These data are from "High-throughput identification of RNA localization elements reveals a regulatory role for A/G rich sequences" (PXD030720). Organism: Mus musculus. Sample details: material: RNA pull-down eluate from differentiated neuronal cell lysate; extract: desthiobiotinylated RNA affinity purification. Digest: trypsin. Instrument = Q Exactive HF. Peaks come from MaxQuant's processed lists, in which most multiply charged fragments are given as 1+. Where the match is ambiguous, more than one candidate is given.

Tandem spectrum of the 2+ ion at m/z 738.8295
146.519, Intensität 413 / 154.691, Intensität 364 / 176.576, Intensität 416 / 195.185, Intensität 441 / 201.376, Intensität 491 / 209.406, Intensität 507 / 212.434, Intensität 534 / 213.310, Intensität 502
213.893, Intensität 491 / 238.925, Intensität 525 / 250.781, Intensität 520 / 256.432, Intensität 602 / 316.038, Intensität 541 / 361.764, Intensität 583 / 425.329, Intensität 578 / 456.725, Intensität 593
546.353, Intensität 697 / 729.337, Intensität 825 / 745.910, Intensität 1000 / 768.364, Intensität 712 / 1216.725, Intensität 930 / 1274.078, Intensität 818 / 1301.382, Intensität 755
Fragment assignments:
b_7 729.337
Sequences that fit:
1. APQDVAM[Oxidation]EDLEDK (toss-up)
Measured neutral mass: 1475.644 Da